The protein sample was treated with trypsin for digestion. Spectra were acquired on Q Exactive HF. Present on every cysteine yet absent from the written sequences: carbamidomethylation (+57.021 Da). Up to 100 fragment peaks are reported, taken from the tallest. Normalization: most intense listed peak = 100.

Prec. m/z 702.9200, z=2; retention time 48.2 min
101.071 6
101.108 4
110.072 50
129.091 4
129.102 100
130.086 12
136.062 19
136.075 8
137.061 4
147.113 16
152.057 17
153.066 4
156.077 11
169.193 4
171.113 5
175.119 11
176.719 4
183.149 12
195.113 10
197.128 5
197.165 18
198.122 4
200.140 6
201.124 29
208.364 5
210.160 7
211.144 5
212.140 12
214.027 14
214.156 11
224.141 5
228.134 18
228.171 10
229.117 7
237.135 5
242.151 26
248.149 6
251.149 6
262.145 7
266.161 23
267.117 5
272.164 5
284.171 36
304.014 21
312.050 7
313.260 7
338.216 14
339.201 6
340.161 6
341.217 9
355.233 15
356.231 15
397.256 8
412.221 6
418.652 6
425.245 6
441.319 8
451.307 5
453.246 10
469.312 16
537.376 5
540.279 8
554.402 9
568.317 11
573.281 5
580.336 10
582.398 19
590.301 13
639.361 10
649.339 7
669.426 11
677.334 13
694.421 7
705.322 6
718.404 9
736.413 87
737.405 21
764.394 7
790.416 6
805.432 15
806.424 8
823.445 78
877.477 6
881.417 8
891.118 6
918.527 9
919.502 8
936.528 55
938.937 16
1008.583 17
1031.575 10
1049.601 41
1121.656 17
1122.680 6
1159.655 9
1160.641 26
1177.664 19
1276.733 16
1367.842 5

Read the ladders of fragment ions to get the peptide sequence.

The uncharged mass of the precursor at m/z 702.9200 (2+) is 1403.825 Da.

Stepping through the y ions from the C-terminus, beginning from water plus a proton (19.018):
y1 147.113: +128.095 = K
y2 284.171: +137.058 = H
y3 397.256: +113.085 = L/I
y5 568.317: +171.061 = a gap that could be G + N
y6 639.361: +71.044 = A
y7 736.413: +97.052 = P
y8 823.445: +87.032 = S
y9 936.528: +113.083 = L/I
y10 1049.601: +113.073 = L/I
y11 1177.664: +128.063 = Q
y12 1276.733: +99.069 = V
Whole peptide (MH+) minus the last y ion: 128.10 = K

The b ions, taken from the N-terminus, build up from a proton (1.007):
b2 228.171: +227.164 = a gap that could be K + V
b3 356.231: +128.060 = Q
b4 469.312: +113.081 = L/I
b5 582.398: +113.086 = L/I
b6 669.426: +87.028 = S
b(n) 1008.583: +339.157 = a gap (residues unknown)
b(n) 1121.656: +113.073 = L/I
(MH+ - H2O) less the final b ion: 265.17 = a gap that could be H + K

Together the steps give KVQLLSPA(171.061 Da)LHK, with each open stretch written as its mass. Mass does not tell L from I, so L stands for either.

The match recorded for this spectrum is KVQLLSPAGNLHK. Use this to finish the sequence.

171.061: GN, 171.064 by calculation
Peptide mass: 1403.825 Da (calculated).

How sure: 0.99
What each peak is: 101.07 (imm Q), 101.11 (a1), 110.07 (imm H), 129.10 (y1-H2O), 130.09 (y1-NH3), 147.11 (y1), 200.14 (int VQ-CO), 201.12 (int LS), 210.16 (b2-H2O), 211.14 (b2-NH3), 214.16 (int QL-CO), 228.13 (int VQ), 228.17 (b2), 242.15 (int QL), 251.15 (int LH), 266.16 (y2-H2O), 284.17 (y2), 338.22 (b3-H2O), 339.20 (b3-NH3), 340.16 (int PAGN), 341.22 (int VQL), 355.23 (int QLL), 356.23 (b3), 397.26 (y3), 412.22 (y8(2+)), 441.32 (a4), 451.31 (b4-H2O), 453.25 (int PAGNL), 469.31 (b4), 554.40 (a5), 568.32 (y5), 580.34 (y11-H2O(2+)), 582.40 (b5), 590.30 (int PAGNLH), 639.36 (y6), 669.43 (b6), 736.41 (y7), 805.43 (y8-H2O), 806.42 (y8-NH3), 823.45 (y8), 918.53 (y9-H2O), 919.50 (y9-NH3), 936.53 (y9), 1008.58 (b10), 1049.60 (y10), 1121.66 (b11), 1159.66 (y11-H2O), 1160.64 (y11-NH3), 1177.66 (y11), 1276.73 (y12)